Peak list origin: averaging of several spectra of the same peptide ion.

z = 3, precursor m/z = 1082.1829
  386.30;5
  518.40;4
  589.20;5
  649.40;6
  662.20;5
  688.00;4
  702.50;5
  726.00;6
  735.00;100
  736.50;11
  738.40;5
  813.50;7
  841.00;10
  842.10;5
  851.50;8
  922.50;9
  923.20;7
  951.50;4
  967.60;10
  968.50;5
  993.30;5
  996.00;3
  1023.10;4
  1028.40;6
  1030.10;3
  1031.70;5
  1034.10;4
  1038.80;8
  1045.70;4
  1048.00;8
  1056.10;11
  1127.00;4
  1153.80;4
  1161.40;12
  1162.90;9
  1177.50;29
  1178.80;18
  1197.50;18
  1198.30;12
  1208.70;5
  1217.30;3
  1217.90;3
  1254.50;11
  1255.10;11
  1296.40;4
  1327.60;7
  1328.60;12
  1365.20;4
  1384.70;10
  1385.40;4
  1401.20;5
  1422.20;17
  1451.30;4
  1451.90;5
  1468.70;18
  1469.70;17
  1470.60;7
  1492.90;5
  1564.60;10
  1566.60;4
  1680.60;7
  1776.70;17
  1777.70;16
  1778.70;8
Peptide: YPGC[+57.0215]LFIAAC[+57.0215]TFYPDPGHPIHQLADQQK
Match probability: 99%
Monoisotopic mass: 3243.5270 Da | Residues the ladder does not order: Y1-P2, G3-L5, C10-T11, F12-Y13, P14-D15, P16-H18, P19-I20, H21-L23, A24-K28
Fragment matches:
  589.20 y5
  735.00 y13++
  738.40 b6
  841.00 y15++
  851.50 b7
  922.50 y16++ or b8
  967.60 y8
  968.50 y8 isotope
  993.30 b9
  996.00 y17++
  1127.00 y19++
  1177.50 y10
  1197.50 y21++
  1254.50 b11
  1327.60 y23++
  1328.60 b23++
  1468.70 y13
  1469.70 y13 isotope
  1492.90 y26++
  1564.60 b13
  1776.70 b15
  1777.70 b15 isotope

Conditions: Species: Escherichia coli. Fragmentation mode: CID. MS2 resolution: low (0.5 m/z tolerance).